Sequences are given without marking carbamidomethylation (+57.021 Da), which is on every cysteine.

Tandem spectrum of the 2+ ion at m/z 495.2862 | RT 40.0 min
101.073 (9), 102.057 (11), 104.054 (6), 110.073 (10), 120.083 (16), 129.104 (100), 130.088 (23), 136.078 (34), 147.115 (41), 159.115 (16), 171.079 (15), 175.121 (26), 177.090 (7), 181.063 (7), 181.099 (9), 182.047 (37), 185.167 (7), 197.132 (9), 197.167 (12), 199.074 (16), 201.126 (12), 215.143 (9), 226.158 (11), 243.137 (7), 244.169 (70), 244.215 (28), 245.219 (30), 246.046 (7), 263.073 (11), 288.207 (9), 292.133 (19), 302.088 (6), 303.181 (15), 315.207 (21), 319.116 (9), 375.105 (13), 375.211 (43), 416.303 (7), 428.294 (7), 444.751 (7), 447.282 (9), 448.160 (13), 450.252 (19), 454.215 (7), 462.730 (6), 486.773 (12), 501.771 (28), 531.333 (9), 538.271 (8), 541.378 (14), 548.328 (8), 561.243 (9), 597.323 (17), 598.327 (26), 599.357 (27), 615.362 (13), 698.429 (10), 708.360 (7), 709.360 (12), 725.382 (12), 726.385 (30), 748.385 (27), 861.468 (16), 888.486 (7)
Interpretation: KIEMLPMK
Confidence: secure
Next best: none found
Modifications: none; Intensity explained: 27%; Bond coverage: 4 of 7; Source protein: Cys-tRNA(Pro)/Cys-tRNA(Cys) deacylase (ybaK, A0AAW9K1J4); Taxon: Carnobacterium maltaromaticum
Explained peaks: 147.115 = y1, 375.211 = y3, 748.385 = y6, 861.468 = y7, 615.362 = b5, 129.104 = y1-18, 130.088 = y1-17, 486.773 = precursor-17^2, 102.057 = immonium E, 104.054 = immonium M
Probably co-isolated: DM(ox)QFFGAR, 2+, precursor 494.23. Ions: 175.121 = y1, 263.073 = b2, 303.181 = y3, 450.252 = y4, 597.323 = y5, 725.382 = y6

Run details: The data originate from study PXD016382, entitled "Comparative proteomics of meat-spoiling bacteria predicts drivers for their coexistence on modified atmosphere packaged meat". Sample conditions: material: bacterial cells; medium: meat simulation medium; time: exponential growth phase. Protein cleavage by trypsin. Recorded with HCD fragmentation (instrument: Q Exactive HF-X).